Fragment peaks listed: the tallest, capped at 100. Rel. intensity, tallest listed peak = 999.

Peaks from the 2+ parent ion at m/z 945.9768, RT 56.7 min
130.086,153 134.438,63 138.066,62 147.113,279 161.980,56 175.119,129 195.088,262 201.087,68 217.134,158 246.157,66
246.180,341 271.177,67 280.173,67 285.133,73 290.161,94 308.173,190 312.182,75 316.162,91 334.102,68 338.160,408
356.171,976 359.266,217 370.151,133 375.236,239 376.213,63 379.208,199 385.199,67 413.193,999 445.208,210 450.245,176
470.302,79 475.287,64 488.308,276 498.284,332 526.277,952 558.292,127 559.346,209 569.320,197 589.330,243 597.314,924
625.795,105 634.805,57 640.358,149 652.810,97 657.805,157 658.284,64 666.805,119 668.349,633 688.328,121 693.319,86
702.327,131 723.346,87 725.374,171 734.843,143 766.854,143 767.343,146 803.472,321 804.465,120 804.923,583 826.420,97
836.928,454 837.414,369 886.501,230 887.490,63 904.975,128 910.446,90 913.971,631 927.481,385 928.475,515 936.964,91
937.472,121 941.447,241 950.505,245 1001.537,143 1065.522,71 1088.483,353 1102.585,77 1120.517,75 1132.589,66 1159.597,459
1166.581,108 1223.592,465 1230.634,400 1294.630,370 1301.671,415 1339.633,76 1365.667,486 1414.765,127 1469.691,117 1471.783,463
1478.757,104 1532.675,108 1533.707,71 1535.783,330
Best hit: AFHGLAAGTDM[+15.9949]PFAEIVK
ID confidence: very strong, 99%
Calculated mass: 1889.9346 Da; Precursor mass error: +2.4 ppm; Bonds covered: 16 of 17; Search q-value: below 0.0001; Organism: Bos taurus; Observed mass: 1889.939 Da; Residues whose order the peaks leave open: P12-F13
Fragment assignments:
mz,ion
413.193,b4+
356.171,b3+
526.277,b5+
597.314,b6+
668.349,b7+
913.971,prec-CH4SO++
804.923,y16-CH4SO++
1365.667,y13+
1223.592,y11+
1471.783,y15-CH4SO+
1159.597,y11-CH4SO+
836.928,y16++
1301.671,y13-CH4SO+
338.160,b3-H2O+
1230.634,y12-CH4SO+
1294.630,y12+
1088.483,b11+
246.180,y2+
498.284,a5+
1535.783,y15+
803.472,y7+
147.113,y1+
488.308,y4+
195.088,int. HG
950.505,y8+
941.447,b10+
886.501,y8-CH4SO+
359.266,y3+
445.208,int. PFAE
559.346,y5+
379.208,int. HGLA
569.320,a6+
308.173,int. HGL
725.374,b8+
657.805,b13-H2O++
130.086,y1-NH3+
640.358,a7+
766.854,b15++
702.327,b14++
1414.765,y14-CH4SO+
558.292,int. PFAEI
937.472,prec-NH3++
666.805,b13++
1166.581,y10+
1532.675,b15+
1478.757,y14+
826.420,b9+
936.964,prec-H2O++
910.446,y17++
693.319,b14-H2O++
470.302,y4-H2O+
1102.585,y10-CH4SO+
1339.633,b14-CH4SO+
285.133,int. FH
1065.522,y9+
201.087,int. AE
385.199,a4+

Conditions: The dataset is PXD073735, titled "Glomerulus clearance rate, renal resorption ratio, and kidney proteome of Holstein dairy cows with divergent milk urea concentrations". Organism: Bos taurus. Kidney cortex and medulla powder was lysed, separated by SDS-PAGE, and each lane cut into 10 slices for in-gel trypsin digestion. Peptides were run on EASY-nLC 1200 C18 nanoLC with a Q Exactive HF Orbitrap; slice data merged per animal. The enzyme used for digestion was trypsin. Data were collected on Q Exactive HF.